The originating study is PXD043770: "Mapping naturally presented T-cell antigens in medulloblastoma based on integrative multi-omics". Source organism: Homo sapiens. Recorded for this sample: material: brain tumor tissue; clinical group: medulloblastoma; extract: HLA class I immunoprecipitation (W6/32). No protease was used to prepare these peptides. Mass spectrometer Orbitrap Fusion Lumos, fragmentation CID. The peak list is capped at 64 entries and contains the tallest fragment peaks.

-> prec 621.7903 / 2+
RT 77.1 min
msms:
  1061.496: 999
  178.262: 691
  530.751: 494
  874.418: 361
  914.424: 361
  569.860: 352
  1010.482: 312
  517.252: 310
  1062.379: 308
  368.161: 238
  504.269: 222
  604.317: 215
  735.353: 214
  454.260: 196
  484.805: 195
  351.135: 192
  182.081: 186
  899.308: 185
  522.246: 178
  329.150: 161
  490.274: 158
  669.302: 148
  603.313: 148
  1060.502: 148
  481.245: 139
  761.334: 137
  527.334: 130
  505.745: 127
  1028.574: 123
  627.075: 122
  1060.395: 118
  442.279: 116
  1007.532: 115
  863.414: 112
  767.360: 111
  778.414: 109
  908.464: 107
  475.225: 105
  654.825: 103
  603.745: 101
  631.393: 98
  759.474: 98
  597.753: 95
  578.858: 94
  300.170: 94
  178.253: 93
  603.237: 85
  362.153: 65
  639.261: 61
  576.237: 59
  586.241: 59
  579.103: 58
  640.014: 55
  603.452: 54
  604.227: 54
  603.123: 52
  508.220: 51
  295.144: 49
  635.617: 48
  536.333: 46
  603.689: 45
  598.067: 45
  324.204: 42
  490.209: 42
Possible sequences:
1. MTFQMKFFY, probability 99%
Modifications: none | Molecular formula: C61H83N11O13S2 | Theoretical neutral mass: 1241.5613 Da | Error: +3.8 ppm | Intensity explained: 31% | Backbone bonds with an ion: 7 of 8 | Precursor neutral mass: 1241.566 Da
Peak assignments: y1+ 182.081; y2+ 329.150; b3-H2O+ 362.153; b4-H2O+ 490.209; y7++ 505.745; b4+ 508.220; b8-H2O++ 522.246; y4+ 604.317; b5+ 639.261; y5+ 735.353; b6+ 767.360; y6+ 863.414; b7+ 914.424; y7+ 1010.482; b8+ 1061.496